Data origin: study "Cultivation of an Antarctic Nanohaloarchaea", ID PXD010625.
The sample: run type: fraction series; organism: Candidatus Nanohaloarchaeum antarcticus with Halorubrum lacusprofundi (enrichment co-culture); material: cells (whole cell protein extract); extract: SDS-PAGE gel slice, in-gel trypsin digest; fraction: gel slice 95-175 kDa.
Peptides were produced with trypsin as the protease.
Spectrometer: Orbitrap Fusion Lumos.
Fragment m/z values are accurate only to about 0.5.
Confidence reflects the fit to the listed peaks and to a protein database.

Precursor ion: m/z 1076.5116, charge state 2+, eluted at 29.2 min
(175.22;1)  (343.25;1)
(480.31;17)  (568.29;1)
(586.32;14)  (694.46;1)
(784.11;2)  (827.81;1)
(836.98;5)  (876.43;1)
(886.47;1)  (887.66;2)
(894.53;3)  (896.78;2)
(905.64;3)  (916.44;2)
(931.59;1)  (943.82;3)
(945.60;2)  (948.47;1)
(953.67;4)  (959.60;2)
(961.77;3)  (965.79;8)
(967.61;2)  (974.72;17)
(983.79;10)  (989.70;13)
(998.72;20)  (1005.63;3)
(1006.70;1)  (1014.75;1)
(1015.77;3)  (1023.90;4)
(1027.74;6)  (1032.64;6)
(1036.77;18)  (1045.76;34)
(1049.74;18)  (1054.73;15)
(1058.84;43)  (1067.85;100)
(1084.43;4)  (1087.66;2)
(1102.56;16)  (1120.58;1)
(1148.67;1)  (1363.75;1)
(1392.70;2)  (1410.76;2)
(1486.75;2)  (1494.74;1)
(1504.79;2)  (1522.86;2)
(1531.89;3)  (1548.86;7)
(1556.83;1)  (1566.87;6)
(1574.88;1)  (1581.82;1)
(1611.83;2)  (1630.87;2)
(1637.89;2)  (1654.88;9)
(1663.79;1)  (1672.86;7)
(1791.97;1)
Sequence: ADRQDWNTDTVRVDGFTR (0.90)
Chemical formula: C90H138N30O32
Error: -0.3 ppm
Intensity explained: 51%
Backbone bonds with an ion: 8 of 17
Annotated peaks: 175.22 y1+; 480.31 y4+; 694.46 y6+; 1566.87 y13+; 905.64 y15++; 983.79 y16++; 343.25 b3+; 586.32 b5+; 886.47 b7+; 1102.56 b9+; 1672.86 b14+; 836.98 b14++; 989.70 b17++; 1032.64 y9-H2O+; 1548.86 y13-H2O+; 974.72 y16-H2O++; 568.29 b5-H2O+; 1084.43 b9-H2O+; 1654.88 b14-H2O+; 1067.85 parent-H2O++